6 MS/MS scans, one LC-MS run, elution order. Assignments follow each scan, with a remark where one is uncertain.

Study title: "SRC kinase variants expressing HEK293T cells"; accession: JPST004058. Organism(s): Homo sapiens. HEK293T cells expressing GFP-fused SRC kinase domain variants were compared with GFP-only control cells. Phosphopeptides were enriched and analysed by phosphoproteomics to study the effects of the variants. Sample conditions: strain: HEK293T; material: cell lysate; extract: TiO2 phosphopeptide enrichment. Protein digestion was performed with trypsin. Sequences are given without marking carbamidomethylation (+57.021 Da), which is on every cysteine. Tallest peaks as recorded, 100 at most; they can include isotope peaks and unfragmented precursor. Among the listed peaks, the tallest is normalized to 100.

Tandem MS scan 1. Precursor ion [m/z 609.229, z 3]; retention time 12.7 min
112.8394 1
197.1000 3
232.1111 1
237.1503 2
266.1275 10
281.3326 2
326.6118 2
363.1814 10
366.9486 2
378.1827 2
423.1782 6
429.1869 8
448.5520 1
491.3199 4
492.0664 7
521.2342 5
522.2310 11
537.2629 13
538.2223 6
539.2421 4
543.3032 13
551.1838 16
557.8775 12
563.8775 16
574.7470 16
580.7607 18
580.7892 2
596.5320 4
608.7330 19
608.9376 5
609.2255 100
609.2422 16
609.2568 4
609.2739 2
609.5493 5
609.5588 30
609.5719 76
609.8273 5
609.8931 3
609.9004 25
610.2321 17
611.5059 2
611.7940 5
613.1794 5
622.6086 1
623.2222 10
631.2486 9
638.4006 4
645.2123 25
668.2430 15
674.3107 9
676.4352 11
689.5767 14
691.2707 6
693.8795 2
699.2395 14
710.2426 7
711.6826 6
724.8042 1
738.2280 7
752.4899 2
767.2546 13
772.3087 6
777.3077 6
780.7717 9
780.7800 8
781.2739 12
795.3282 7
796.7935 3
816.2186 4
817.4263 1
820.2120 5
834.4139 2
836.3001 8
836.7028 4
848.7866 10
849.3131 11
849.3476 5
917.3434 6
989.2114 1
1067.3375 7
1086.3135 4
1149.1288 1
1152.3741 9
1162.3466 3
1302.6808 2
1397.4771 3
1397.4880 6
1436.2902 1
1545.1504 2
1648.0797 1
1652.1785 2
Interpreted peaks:
| m/z | ion |
|---|---|
| 609.2255 | precursor+++ |
| 645.2123 | b9++ |
| 699.2395 | y11++ |
| 767.2546 | b12-NH3++ |
| 363.1814 | y3+ |
| 266.1275 | b2+ |
| 631.2486 | b5+ |
| 674.3107 | y6+ |
| 1152.3741 | b8+ |
| 836.3001 | y13-NH3++ |
| 780.7800 | y12++ |
| 429.1869 | b3+ |
| 917.3434 | y7+ |
| 1397.4880 | y11+ |
First choice: HQYSDYDY[+79.9663]HSSSEK 95% / HQYSDY[+79.9663]DYHSSSEK 5%
The fragments leave the site open.
Modified residues: phosphorylation on Y8 | Protein: Tight junction protein 2 (TJP2, Q9UDY2) | Order not shown by the fragments: H1-Q2, S4-D5, Y6-D7, S12-K14

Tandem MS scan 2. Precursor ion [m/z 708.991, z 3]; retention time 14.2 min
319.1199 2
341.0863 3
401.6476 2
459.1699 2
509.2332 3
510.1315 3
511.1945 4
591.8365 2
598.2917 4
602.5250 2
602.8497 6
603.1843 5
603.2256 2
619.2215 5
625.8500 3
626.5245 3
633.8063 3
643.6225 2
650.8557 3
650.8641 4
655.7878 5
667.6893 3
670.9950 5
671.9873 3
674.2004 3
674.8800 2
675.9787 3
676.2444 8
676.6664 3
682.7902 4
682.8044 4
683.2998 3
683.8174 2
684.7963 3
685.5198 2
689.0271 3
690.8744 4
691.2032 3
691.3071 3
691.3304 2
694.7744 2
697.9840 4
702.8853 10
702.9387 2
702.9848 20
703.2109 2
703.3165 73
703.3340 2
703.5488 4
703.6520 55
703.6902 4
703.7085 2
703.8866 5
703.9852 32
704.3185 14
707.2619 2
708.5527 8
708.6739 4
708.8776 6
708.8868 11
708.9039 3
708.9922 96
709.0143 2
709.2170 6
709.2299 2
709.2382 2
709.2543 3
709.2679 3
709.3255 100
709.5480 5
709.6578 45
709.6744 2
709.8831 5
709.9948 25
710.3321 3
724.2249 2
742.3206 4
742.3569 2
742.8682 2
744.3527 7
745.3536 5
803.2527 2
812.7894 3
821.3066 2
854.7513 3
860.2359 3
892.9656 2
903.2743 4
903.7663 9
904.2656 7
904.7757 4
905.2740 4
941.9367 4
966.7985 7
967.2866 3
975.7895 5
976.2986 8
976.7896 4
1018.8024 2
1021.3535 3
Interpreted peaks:
| m/z | ion |
|---|---|
| 708.9922 | precursor+++ |
| 703.3165 | precursor-NH3+++ |
| 703.6520 | precursor-NH3+++ iso1 |
| 702.9848 | precursor-H2O+++ |
| 744.3527 | y6+ |
| 745.3536 | y6+ iso1 |
| 655.7878 | y10++ |
| 941.9367 | y16++ |
| 682.7902 | b12-NH3++ |
| 691.3071 | b12++ |
| 633.8063 | b11++ |
| 742.3569 | y13-H3PO4++ |
First choice: QNSTLVGDKRS[+79.9663]DPEQNEK 90%
Modified residues: phosphorylation on S11 | Protein: ATPase family AAA domain-containing protein 2 (ATAD2, Q6PL18) | Order not shown by the fragments: Q1-N2, S3-D8, K9-S11, P13-K18

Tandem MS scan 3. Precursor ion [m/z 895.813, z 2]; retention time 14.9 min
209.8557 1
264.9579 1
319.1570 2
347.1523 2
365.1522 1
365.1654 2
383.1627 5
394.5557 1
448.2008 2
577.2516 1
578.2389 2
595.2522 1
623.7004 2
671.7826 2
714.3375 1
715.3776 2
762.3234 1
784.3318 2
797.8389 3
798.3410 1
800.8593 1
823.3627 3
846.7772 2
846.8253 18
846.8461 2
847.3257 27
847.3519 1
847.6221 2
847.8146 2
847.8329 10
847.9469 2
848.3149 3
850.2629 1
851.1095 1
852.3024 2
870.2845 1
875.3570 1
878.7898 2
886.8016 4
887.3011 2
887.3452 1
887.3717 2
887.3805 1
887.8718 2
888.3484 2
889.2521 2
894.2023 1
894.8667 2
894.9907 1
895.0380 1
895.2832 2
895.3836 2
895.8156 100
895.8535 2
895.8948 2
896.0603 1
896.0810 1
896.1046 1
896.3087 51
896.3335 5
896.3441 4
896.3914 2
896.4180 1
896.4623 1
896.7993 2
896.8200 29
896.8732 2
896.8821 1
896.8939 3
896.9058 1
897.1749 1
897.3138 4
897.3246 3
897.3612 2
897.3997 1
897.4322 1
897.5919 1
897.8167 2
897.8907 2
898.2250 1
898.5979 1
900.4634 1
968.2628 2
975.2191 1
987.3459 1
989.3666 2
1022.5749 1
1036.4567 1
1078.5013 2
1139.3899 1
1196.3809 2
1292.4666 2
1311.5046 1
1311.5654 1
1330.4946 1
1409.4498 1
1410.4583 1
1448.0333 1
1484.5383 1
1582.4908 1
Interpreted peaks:
| m/z | ion |
|---|---|
| 895.8156 | precursor++ |
| 847.3257 | precursor-H3PO4++ iso1 |
| 846.8253 | precursor-H3PO4++ |
| 383.1627 | b4+ |
| 886.8016 | precursor-H2O++ |
| 823.3627 | b8+ |
| 448.2008 | y4+ |
| 887.3011 | precursor-H2O++ iso1 |
| 968.2628 | y8+ |
| 1196.3809 | y10+ |
| 319.1570 | y3+ |
| 365.1522 | b4-H2O+ |
| 577.2516 | y5+ |
| 1582.4908 | y14+ |
| 595.2522 | b6+ |
| 870.2845 | y8-H3PO4+ |
| 1484.5383 | y14-H3PO4+ |
First choice: AHSSPDLDS[+79.9663]GS[+79.9663]EEDGK 90%
Modified residues: phosphorylation on S9 and phosphorylation on S11 | Protein: Leucine-rich repeats and immunoglobulin-like domains protein 3 (LRIG3, Q6UXM1) | Order not shown by the fragments: A1-H2, P5-D6, L7-D8, S9-S11, D14-K16

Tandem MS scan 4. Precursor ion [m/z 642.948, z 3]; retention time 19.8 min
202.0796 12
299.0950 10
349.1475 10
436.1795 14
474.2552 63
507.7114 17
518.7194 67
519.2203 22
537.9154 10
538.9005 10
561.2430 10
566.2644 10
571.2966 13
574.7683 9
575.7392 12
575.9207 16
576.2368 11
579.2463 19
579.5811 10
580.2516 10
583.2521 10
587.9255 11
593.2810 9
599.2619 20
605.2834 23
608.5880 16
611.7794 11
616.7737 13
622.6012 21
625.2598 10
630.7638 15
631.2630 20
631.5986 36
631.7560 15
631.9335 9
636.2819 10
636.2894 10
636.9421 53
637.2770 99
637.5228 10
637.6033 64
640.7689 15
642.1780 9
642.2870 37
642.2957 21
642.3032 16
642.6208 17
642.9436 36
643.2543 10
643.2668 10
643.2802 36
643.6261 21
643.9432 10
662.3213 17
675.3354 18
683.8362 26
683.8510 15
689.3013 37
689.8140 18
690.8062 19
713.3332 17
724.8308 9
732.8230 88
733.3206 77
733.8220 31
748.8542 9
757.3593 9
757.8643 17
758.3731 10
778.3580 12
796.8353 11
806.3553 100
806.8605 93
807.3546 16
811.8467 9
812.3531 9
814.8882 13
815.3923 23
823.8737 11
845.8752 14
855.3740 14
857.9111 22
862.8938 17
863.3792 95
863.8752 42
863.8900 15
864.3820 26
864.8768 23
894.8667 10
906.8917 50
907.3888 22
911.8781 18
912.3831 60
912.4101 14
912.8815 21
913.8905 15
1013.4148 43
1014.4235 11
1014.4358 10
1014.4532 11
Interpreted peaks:
| m/z | ion |
|---|---|
| 806.3553 | y14++ |
| 637.2770 | precursor-NH3+++ |
| 863.3792 | y15++ |
| 806.8605 | y14++ iso1 |
| 732.8230 | y13++ |
| 733.3206 | y13++ iso1 |
| 474.2552 | y4+ |
| 636.9421 | precursor-H2O+++ |
| 906.8917 | y16++ |
| 1013.4148 | y9+ |
| 863.8752 | y15++ iso1 |
| 689.3013 | y12++ |
| 642.9436 | precursor+++ |
| 643.2802 | precursor+++ iso1 |
| 733.8220 | y13++ iso2 |
| 864.3820 | y15++ iso2 |
| 683.8362 | y13-H3PO4++ |
| 864.8768 | y15++ iso3 |
| 907.3888 | y16++ iso1 |
| 857.9111 | y16-H3PO4++ |
| 631.2630 | y11-NH3++ |
| 757.8643 | y14-H3PO4++ iso1 |
| 575.9207 | y15+++ |
| 630.7638 | y11-H2O++ |
| 436.1795 | internal SNFS |
| 575.7392 | y10++ |
| 202.0796 | b2+ |
| 1014.4235 | y9+ iso1 |
| 576.2368 | y10++ iso1 |
| 299.0950 | b3-NH3+ |
| 349.1475 | internal SNF |
| 757.3593 | y14-H3PO4++ |
First choice: NSNFSVQHPSSTS[+79.9663]PTEK 70% / NSNFSVQHPSS[+79.9663]TSPTEK 15% / NSNFSVQHPSST[+79.9663]SPTEK 10%
The fragments leave the site open.
Protein: DNA excision repair protein ERCC-6 (ERCC6, Q03468)

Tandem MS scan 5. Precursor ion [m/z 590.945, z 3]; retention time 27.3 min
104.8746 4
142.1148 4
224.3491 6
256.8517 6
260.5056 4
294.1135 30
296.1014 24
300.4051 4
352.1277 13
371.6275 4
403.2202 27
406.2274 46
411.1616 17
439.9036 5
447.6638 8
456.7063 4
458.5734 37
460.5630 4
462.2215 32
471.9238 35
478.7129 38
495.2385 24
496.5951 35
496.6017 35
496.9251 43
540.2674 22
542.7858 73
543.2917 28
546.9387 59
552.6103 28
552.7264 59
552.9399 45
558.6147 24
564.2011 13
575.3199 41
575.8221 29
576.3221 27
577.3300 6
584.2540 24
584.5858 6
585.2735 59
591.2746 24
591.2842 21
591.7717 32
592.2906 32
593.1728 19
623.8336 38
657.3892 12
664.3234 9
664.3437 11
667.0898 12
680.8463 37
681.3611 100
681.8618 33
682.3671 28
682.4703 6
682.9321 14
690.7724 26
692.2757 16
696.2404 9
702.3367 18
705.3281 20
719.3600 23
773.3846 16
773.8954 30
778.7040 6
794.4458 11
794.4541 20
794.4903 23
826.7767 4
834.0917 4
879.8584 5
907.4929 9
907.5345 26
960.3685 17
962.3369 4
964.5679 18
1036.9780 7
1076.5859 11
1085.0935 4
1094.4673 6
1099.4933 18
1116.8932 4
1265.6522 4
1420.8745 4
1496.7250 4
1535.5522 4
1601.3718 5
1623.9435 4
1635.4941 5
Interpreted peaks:
| m/z | ion |
|---|---|
| 681.3611 | y13++ |
| 585.2735 | precursor-NH3+++ |
| 575.3199 | y11++ |
| 623.8336 | y12-H2O++ |
| 681.8618 | y13++ iso1 |
| 575.8221 | y11++ iso1 |
| 682.3671 | y13++ iso2 |
| 576.3221 | y11++ iso2 |
| 907.5345 | y8+ |
| 794.4541 | y7+ |
| 964.5679 | y9+ |
| 657.3892 | y6+ |
First choice: QGGS[+79.9663]PDGQGLHVSNLPK 90%
Modified residues: phosphorylation on S4 | Protein: Pleckstrin homology domain-containing family G member 2 (PLEKHG2, Q9H7P9) | Order not shown by the fragments: Q1-S4, P5-D6, G7-Q8, V12-K17

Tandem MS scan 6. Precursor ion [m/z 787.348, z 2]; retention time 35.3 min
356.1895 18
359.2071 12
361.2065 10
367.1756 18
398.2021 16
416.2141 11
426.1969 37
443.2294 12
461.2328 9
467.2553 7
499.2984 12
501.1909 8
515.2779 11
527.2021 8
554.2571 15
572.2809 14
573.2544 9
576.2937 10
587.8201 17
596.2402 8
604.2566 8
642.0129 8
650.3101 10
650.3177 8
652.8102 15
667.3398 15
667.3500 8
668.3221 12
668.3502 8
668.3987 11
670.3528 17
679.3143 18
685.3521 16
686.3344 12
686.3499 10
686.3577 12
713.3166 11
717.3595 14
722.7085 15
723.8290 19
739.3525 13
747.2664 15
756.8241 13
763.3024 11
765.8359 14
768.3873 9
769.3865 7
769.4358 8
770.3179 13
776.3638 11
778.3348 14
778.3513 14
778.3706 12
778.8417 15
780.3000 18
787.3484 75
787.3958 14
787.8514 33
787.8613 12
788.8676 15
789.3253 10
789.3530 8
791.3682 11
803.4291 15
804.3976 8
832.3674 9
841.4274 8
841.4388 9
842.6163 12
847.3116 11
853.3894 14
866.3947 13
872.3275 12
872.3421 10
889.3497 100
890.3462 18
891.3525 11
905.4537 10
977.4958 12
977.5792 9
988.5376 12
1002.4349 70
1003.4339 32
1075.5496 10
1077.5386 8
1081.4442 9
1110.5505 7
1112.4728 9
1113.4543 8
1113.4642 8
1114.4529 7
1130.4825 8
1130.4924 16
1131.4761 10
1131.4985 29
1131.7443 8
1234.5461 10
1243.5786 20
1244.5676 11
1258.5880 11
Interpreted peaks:
| m/z | ion |
|---|---|
| 889.3497 | y7+ |
| 787.3484 | precursor++ |
| 1002.4349 | y8+ |
| 426.1969 | b4-H2O+ |
| 787.8514 | precursor++ iso1 |
| 1003.4339 | y8+ iso1 |
| 1243.5786 | y10+ |
| 890.3462 | y7+ iso1 |
| 679.3143 | y11++ |
| 685.3521 | b6+ |
| 1130.4924 | y9+ |
| 667.3398 | b6-H2O+ |
| 554.2571 | b5-H2O+ |
| 778.8417 | precursor-NH3++ |
| 778.3348 | precursor-H2O++ |
| 668.3221 | b6-NH3+ |
| 872.3275 | y7-NH3+ |
| 359.2071 | y3+ |
| 686.3577 | b6+ iso1 |
| 443.2294 | internal SNLQ |
| 791.3682 | y7-H3PO4+ |
| 891.3525 | y7+ iso2 |
| 686.3499 | b6+ iso1 |
| 1112.4728 | y9-H2O+ |
| 768.3873 | b7-H2O+ |
| 1113.4543 | y9-NH3+ |
| 769.3865 | b7-H2O+ iso1 |
| 1114.4529 | y9-NH3+ iso1 |
First choice: ESNLQLTDFS[+79.9663]PSR 98%
Modified residues: phosphorylation on S10 | Protein: Actin maturation protease (ACTMAP, Q5BKX5) | Order not shown by the fragments: E1-S2, T7-S10, P11-R13